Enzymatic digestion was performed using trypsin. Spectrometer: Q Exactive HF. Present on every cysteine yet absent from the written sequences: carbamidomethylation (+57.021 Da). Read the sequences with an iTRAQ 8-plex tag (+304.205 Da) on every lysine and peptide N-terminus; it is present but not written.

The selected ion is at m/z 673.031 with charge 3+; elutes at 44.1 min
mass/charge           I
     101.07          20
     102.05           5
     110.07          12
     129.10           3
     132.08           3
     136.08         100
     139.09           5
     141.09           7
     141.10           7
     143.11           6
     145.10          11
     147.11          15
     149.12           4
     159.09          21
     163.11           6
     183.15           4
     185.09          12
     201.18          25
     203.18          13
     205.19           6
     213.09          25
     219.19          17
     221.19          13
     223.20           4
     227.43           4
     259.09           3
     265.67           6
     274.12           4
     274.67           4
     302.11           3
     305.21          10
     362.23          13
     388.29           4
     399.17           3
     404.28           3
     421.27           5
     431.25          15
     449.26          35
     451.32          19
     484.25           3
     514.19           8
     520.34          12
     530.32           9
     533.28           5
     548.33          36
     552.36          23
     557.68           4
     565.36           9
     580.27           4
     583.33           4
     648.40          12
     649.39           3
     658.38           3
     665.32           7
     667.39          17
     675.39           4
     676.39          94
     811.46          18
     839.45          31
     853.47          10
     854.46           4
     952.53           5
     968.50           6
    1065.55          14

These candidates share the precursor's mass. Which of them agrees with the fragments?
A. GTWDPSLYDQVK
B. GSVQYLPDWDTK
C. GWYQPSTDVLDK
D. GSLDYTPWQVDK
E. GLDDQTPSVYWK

B, that is, GSVQYLPDWDTK. Matched ions (b and y): 2 for A, 13 for B, 2 for C, 3 for D and 2 for E.

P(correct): 0.99
Peak labels: 101.07 [imm(Q)], 136.08 [imm(Y)], 159.09 [imm(W)], 185.09 [int(PD-CO)], 213.09 [int(PD)], 274.12 [int(DW-CO)], 302.11 [int(DW)], 305.21 [tag ion], 362.23 [b1], 399.17 [int(PDW)], 421.27 [a2], 431.25 [b2-H2O], 449.26 [b2], 451.32 [y1], 514.19 [int(PDWD)], 520.34 [a3], 530.32 [b3-H2O], 533.28 [y6++], 548.33 [b3], 552.36 [y2], 648.40 [a4], 658.38 [b4-H2O], 667.39 [y3], 676.39 [b4], 811.46 [a5], 839.45 [b5], 853.47 [y4], 952.53 [b6], 968.50 [y5], 1065.55 [y6]